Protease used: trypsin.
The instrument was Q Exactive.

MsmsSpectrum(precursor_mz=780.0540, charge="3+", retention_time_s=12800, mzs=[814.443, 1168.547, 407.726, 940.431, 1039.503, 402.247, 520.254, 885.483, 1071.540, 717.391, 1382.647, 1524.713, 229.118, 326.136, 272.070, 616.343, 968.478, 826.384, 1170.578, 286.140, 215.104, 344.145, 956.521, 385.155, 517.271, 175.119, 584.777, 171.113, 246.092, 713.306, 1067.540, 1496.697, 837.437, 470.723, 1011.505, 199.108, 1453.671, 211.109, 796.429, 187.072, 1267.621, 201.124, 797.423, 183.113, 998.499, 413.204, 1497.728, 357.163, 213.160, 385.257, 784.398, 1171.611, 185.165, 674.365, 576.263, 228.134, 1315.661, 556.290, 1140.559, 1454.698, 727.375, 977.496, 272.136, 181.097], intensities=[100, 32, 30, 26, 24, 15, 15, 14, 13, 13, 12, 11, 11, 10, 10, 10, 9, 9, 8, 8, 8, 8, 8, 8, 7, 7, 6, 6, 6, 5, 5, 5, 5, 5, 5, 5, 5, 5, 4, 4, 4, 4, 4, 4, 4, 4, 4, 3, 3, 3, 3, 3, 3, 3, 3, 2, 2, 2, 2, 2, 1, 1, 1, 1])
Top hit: C[Carbamidomethyl]Q[Ammonia-loss]LGDRLNVEVDAAPTVDLNR
Probability correct: 75%
Measured neutral mass: 2337.140 Da
What each peak is: 171.113 -> int(LG); 175.119 -> y1; 181.097 -> int(PT-H2O); 183.113 -> int(TV-H2O); 187.072 -> int(DA); 199.108 -> int(PT); 201.124 -> int(TV); 211.109 -> int(VE-H2O); 215.104 -> int(VD); 228.134 -> int(LN); 229.118 -> int(VE); 272.070 -> b2; 272.136 -> y2-NH3; 286.140 -> int(LGD); 326.136 -> int(EVD-H2O); 344.145 -> int(EVD); 357.163 -> a3; 385.155 -> b3; 402.247 -> y3; 407.726 -> y7++; 413.204 -> int(PTVD); 470.723 -> b8++; 517.271 -> y4; 520.254 -> b9++; 576.263 -> b10-NH3++; 584.777 -> b10++; 616.343 -> y5; 713.306 -> b6; 717.391 -> y6; 796.429 -> y7-H2O; 797.423 -> y7-NH3; 814.443 -> y7; 826.384 -> b7; 885.483 -> y8; 940.431 -> b8; 956.521 -> y9; 977.496 -> y18++; 1011.505 -> a9; 1039.503 -> b9; 1071.540 -> y10; 1168.547 -> b10; 1267.621 -> b11; 1382.647 -> b12; 1453.671 -> b13; 1524.713 -> b14